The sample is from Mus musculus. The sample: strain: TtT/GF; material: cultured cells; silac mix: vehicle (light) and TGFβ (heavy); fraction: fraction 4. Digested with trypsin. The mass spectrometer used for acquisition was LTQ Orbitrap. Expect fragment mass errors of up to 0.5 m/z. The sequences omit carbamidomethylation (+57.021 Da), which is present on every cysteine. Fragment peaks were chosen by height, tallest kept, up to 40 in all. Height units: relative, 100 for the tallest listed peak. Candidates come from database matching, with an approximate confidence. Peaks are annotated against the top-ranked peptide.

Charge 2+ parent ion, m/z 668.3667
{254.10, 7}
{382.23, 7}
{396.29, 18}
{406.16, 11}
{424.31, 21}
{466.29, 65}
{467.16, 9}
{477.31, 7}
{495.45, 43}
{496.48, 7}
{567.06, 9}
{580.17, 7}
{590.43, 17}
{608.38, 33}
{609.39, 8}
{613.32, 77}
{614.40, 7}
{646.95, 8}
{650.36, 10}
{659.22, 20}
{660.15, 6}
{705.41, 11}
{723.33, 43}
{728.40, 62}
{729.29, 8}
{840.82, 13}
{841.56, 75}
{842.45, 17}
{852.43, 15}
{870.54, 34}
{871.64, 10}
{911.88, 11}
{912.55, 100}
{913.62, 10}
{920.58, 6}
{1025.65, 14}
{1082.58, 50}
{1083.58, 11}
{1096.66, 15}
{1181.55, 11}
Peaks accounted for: b3 254.10 | a5 396.29 | b5-H2O 406.16 | b5 424.31 | y4 466.29 | y4+i 467.16 | b6-H2O 477.31 | b6 495.45 | b6+i 496.48 | b7-H2O 590.43 | b7 608.38 | b7+i 609.39 | y5 613.32 | y5+i 614.40 | parent-H2O²⁺ 659.22 | b8-H2O 705.41 | b8 723.33 | y6 728.40 | y6+i 729.29 | y7 841.56 | y7+i 842.45 | b9-H2O 852.43 | b9 870.54 | b9+i 871.64 | y8 912.55 | y8+i 913.62 | y9 1025.65 | y10 1082.58 | y10+i 1083.58 | b11 1096.66
Rank 1: GPVGLAIDFPESK(+6)
Confidence: 99%
Modifications: a heavy SILAC label on K13 | Chemical formula: C55[13C]6H96N14O19 | Precursor mass error: +0.8 ppm | Share of listed intensity explained: 90% | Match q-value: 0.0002 | Protein's organism: Mus musculus | Observed mass: 1334.719 Da | Stretches of unproven order: G1-V3, P10-E11, S12-K13